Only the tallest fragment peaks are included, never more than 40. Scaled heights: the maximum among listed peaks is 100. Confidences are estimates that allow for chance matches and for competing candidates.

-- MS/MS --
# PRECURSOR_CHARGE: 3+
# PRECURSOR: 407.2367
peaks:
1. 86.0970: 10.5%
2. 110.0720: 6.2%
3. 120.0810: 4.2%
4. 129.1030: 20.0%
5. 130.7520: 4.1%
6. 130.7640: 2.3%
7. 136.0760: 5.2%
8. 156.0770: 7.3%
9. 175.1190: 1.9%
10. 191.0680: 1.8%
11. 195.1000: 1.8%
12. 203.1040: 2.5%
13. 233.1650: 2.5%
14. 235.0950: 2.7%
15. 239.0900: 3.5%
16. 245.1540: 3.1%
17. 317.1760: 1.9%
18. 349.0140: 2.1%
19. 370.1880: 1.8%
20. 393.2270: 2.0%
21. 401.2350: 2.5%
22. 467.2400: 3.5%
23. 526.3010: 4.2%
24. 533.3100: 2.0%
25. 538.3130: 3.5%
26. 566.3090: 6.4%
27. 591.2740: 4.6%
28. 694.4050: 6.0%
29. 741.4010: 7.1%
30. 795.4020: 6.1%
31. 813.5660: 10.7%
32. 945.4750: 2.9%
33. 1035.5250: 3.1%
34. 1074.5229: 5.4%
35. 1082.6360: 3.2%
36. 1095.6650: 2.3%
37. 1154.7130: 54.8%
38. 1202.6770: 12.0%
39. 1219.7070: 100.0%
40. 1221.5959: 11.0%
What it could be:
  YRFVKKLEH - secure
Elemental formula: C58H90N16O13
Theoretical neutral mass: 1218.6873 Da
Mass error: +0.8 ppm
Share of listed intensity explained: 18%
Backbone bonds with an ion: 4 of 8
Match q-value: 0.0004
Residues the ladder does not order: Y1-F3, K6-E8
Assignments: 86.0970: immonium L/I | 156.0770: y(1) | 566.3090: b(4) | 110.0720: immonium H | 694.4050: b(5) | 136.0760: immonium Y | 526.3010: y(4) | 120.0810: immonium F | 538.3130: a(4) | 467.2400: b(3) | 401.2350: parent-H2O³⁺

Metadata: Origin (species): Homo sapiens. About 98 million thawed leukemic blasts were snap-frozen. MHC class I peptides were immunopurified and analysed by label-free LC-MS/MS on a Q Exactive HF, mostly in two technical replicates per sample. Digestion enzyme: none used. The spectra were recorded on Q Exactive HF.